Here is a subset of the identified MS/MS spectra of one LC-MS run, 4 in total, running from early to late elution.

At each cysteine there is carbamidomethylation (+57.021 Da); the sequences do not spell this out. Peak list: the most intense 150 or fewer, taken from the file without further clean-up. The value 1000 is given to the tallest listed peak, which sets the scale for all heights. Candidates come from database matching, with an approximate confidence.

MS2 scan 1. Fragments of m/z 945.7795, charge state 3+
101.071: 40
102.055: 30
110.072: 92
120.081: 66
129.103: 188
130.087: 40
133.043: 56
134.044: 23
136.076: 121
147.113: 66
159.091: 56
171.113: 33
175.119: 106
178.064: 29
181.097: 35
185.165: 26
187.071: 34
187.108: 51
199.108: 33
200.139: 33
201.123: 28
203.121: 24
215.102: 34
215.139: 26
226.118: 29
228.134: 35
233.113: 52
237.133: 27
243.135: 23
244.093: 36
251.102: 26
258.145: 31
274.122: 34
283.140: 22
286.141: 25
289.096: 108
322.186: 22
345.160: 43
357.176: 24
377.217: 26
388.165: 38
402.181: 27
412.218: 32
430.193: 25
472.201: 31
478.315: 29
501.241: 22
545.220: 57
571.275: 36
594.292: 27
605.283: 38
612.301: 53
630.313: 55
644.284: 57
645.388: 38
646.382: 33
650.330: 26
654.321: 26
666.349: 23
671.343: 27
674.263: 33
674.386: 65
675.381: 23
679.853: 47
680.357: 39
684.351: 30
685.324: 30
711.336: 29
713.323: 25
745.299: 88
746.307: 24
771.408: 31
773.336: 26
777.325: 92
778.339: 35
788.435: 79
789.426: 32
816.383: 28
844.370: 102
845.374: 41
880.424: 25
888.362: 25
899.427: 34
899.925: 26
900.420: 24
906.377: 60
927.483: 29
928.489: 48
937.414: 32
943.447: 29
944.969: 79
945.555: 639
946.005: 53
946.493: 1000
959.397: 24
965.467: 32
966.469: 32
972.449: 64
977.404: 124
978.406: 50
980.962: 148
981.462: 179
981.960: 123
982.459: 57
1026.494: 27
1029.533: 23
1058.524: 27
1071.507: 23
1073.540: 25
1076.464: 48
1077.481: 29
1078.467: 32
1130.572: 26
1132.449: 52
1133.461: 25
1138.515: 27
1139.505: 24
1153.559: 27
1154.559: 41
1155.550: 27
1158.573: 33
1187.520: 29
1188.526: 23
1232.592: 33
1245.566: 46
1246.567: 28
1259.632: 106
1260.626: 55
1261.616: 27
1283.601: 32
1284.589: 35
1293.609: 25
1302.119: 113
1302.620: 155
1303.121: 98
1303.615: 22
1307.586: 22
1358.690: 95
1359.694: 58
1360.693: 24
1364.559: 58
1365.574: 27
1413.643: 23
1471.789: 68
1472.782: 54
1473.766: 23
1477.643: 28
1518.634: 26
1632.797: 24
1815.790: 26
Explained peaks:
134.044 → y1 +D
233.113 → y2 +V
605.283 → y5 +KED
777.325 → y7 +GD
906.377 → y8 +E
977.404 → y9 +A
1076.464 → y10 +V
1364.559 → y12 +CQ
1477.643 → y13 +I
377.217 → b3 +KTF
674.386 → b6 +PTV
788.435 → b7 +N
1073.540 → b10 +PST
1130.572 → b11 +G
1259.632 → b12 +E
630.313 → b12^2
1358.690 → b13 +V
679.853 → b13^2
1471.789 → b14 +I
880.424 → b16^2 +CQ
1058.524 → b20^2
1302.119 → b24^2
215.102 → y2-H2O
888.362 → y8-H2O
959.397 → y9-H2O
1187.520 → y11-NH3
674.263 → y12-NH3^2
844.370 → y15-H2O^2
771.408 → b7-NH3
671.343 → b13-NH3^2
1293.609 → b24-NH3^2
286.141 → int PST
357.176 → int VAEG
388.165 → int CQV
402.181 → int ICQ
412.218 → int PTVN
430.193 → int EGDK
472.201 → int PSTGE
571.275 → int PSTGEV
101.071 → imm Q
102.055 → imm E
120.081 → imm F
133.043 → imm C(cam)
680.357 → b13^2 13C
978.406 → y9 13C
1188.526 → y11-NH3 13C
1260.626 → b12 13C
1302.620 → b24^2 13C
1303.121 → b24^2 13C2
1303.615 → b24^2 13C3
1359.694 → b13 13C
1360.693 → b13 13C2
1365.574 → y12 13C
1472.782 → b14 13C
Proposed peptide: KTFPTVNPSTGEVICQVAEGDKEDVD (99%)
Monoisotopic mass: 2834.3280 Da
Mass error: -4.0 ppm
Taxon: Homo sapiens

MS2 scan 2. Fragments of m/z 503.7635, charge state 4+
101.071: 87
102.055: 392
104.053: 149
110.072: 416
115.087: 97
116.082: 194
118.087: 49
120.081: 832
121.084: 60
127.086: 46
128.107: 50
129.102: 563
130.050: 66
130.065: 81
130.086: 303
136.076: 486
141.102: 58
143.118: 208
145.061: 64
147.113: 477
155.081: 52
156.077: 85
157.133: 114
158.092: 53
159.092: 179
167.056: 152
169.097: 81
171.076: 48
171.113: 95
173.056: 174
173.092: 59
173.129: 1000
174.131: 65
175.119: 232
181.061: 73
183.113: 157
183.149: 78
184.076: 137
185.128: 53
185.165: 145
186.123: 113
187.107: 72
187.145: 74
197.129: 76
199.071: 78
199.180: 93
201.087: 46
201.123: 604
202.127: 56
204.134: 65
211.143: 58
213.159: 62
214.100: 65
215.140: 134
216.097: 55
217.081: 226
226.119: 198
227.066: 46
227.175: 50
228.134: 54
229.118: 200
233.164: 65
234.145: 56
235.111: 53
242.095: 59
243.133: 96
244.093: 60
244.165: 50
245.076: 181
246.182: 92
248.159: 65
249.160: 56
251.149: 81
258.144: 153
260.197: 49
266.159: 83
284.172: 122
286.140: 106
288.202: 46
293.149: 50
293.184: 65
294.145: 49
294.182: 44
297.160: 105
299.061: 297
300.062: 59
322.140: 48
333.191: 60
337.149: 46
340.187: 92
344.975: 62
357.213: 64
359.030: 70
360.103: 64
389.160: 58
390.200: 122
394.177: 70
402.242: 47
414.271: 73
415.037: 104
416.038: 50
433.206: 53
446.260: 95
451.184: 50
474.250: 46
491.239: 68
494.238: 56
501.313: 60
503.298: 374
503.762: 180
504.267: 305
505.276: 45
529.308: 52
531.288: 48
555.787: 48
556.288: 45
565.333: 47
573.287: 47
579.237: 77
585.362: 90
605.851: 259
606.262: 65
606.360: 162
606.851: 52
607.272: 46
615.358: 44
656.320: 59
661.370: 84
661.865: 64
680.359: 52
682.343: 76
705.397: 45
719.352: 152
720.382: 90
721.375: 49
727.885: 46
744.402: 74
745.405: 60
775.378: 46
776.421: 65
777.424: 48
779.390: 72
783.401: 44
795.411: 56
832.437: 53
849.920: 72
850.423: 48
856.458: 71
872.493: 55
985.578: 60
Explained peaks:
147.113 → y1 +K
284.172 → y2 +H
615.358 → y5 +FAL
744.402 → y6 +E
872.493 → y7 +K
985.578 → y8 +L
605.851 → y10^2 +PQ
727.885 → y12^2 +DE
849.920 → y14^2 +DE
201.123 → b2 +SL
129.102 → y1-H2O
130.086 → y1-NH3
266.159 → y2-H2O
661.370 → y11-H2O^2
783.401 → y13-H2O^2
183.113 → b2-H2O
173.129 → a2
503.762 → p^4
360.103 → int DED
101.071 → imm Q
102.055 → imm E
110.072 → imm H
120.081 → imm F
121.084 → imm F 13C
174.131 → a2 13C
202.127 → b2 13C
661.865 → y11-H2O^2 13C
745.405 → y6 13C
850.423 → y14^2 13C
Proposed peptide: SLLDEDEPQLKEFALHK (99%)
Monoisotopic mass: 2011.0262 Da
Mass error: -0.7 ppm
Taxon: Homo sapiens

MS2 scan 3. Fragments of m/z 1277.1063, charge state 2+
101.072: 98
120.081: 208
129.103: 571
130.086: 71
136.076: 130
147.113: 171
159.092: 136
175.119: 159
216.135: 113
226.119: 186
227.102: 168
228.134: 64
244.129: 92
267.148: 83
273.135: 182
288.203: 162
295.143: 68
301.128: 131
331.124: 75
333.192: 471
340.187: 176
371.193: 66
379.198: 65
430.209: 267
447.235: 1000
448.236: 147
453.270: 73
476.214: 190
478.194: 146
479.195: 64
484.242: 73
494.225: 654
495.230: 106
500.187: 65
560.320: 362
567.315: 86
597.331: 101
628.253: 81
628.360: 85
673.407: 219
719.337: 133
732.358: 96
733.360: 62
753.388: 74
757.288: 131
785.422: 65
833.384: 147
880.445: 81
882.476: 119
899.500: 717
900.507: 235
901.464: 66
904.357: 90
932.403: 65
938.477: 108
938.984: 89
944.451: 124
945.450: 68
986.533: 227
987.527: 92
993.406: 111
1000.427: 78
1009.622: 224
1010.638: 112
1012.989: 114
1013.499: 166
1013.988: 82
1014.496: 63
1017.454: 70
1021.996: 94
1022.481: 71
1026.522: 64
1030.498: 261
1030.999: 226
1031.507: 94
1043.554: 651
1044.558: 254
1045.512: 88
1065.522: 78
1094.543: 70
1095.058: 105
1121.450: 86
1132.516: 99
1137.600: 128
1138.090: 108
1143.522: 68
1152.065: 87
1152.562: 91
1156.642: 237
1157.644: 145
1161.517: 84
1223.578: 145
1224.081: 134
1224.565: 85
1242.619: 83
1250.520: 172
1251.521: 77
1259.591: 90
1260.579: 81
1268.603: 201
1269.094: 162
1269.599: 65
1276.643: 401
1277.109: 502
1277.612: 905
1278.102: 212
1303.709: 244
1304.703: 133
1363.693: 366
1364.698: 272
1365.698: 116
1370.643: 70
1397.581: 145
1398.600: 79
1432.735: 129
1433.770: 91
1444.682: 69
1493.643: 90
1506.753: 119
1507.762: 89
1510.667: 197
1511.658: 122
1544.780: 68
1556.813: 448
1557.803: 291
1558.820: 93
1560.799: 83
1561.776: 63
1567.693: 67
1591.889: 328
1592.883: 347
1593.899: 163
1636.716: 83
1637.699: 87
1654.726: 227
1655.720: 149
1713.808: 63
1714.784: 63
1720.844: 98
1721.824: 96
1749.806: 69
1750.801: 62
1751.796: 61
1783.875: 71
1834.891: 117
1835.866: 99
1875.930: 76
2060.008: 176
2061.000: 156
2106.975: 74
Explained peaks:
147.113 → y1 +K
333.192 → y2 +W
447.235 → y3 +N
560.320 → y4 +I
673.407 → y5 +L
899.500 → y7 +PE
986.533 → y8 +S
1043.554 → y9 +G
1156.642 → y10 +L
1303.709 → y11 +F
1432.735 → y12 +E
1560.799 → y13 +Q
1720.844 → y14 +C
1834.891 → y15 +N
2060.008 → y17 +PQ
1030.498 → y17^2
1152.065 → y19^2 +KD
379.198 → b3 +YSK
494.225 → b4 +D
719.337 → b6 +PQ
833.384 → b7 +N
993.406 → b8 +C
1250.520 → b10 +QE
1397.581 → b11 +F
1510.667 → b12 +L
1567.693 → b13 +G
1654.726 → b14 +S
2106.975 → b18
129.103 → y1-H2O
130.086 → y1-NH3
430.209 → y3-NH3
785.422 → y6-NH3
882.476 → y7-NH3
1026.522 → y9-NH3
1021.996 → y17-NH3^2
476.214 → b4-H2O
1493.643 → b12-NH3
1636.716 → b14-H2O
1637.699 → b14-NH3
932.403 → b16-NH3^2
1268.603 → p-NH3^2
1277.109 → p^2
216.135 → int SK
226.119 → int PQ
227.102 → int PE
228.134 → int IN
244.129 → int KD
273.135 → int NW-CO
301.128 → int NW
340.187 → int PEL
453.270 → int PELI
567.315 → int PELIN
628.253 → int PQNCQ
101.072 → imm Q
120.081 → imm F
136.076 → imm Y
159.092 → imm W
448.236 → y3 13C
495.230 → b4 13C
900.507 → y7 13C
1030.999 → y17^2 13C
1031.507 → y17^2 13C2
1044.558 → y9 13C
1152.562 → y19^2 13C
1157.644 → y10 13C
1251.521 → b10 13C
1269.094 → p-NH3^2 13C
1269.599 → p-NH3^2 13C2
1277.612 → p^2 13C
1304.703 → y11 13C
1511.658 → b12 13C
1655.720 → b14 13C
2061.000 → y17 13C
Proposed peptide: YSKDPQNCQEFLGSPELINWK (99%)
Monoisotopic mass: 2552.2006 Da
Mass error: -1.0 ppm
Taxon: Homo sapiens

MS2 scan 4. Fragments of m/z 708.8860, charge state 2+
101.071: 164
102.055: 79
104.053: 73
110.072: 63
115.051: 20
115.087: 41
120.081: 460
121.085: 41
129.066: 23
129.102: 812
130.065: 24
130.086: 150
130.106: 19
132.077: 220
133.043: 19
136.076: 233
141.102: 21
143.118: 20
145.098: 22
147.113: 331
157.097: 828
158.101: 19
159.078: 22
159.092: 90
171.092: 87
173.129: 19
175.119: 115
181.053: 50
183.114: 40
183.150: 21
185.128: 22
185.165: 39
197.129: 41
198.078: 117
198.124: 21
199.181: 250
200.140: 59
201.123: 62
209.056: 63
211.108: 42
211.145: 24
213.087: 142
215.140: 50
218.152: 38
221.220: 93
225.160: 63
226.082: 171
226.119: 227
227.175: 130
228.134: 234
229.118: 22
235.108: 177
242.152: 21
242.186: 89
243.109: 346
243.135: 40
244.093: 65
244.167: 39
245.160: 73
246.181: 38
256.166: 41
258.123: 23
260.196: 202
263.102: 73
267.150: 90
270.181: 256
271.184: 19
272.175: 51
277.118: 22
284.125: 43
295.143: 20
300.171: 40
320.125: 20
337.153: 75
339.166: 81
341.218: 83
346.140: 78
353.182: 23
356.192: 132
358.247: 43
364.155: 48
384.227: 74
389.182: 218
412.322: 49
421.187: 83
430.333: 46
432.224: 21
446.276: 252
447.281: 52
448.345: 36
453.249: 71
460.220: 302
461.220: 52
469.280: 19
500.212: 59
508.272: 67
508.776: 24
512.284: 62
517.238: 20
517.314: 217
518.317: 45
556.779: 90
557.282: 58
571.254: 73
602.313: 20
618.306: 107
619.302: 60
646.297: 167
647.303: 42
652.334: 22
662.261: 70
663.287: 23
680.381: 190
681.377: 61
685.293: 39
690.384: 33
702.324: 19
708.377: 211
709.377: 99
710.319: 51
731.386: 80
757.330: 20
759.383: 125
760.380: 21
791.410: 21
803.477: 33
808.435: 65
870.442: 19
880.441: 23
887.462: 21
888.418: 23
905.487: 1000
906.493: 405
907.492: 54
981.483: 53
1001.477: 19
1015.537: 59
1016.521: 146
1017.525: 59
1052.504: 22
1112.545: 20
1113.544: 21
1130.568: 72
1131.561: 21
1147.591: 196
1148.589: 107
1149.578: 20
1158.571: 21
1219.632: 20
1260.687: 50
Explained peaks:
147.113 → y1 +K
260.196 → y2 +L
446.276 → y3 +W
517.314 → y4 +A
680.381 → y5 +Y
808.435 → y6 +Q
905.487 → y7 +P
453.249 → y7^2
1147.591 → y9 +NQ
1260.687 → y10 +I
157.097 → b1 +[+43.0058]-L
270.181 → b2 +I
384.227 → b3 +N
512.284 → b4 +Q
130.086 → y1-NH3
791.410 → y6-NH3
1016.521 → y8-NH3
1130.568 → y9-NH3
129.102 → a1
242.186 → a2
198.124 → int QP-CO
200.140 → int IN-CO
226.119 → int QP
228.134 → int IN
235.108 → int YA
243.109 → int NQ
258.123 → int AW
272.175 → int WL-CO
300.171 → int WL
356.192 → int INQ
389.182 → int PQY
421.187 → int YAW
460.220 → int PQYA
517.238 → int QPQY
646.297 → int PQYAW
759.383 → int PQYAWL
101.071 → imm Q
136.076 → imm Y
159.092 → imm W
130.106 → a1 13C
158.101 → b1 13C
271.184 → b2 13C
447.281 → y3 13C
461.220 → int PQYA 13C
518.317 → y4 13C
647.303 → int PQYAW 13C
760.380 → int PQYAWL 13C
906.493 → y7 13C
907.492 → y7 13C2
1017.525 → y8-NH3 13C
1148.589 → y9 13C
Proposed peptide: [+43.0058]-LINQPQYAWLK (99%)
Monoisotopic mass: 1415.7561 Da
Mass error: +0.9 ppm
Taxon: Homo sapiens

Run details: The sample material stems from Homo sapiens. Sample conditions: material: liver tissue; method: LC-MS/MS, Q Exactive HF. Peptides were fragmented with HCD.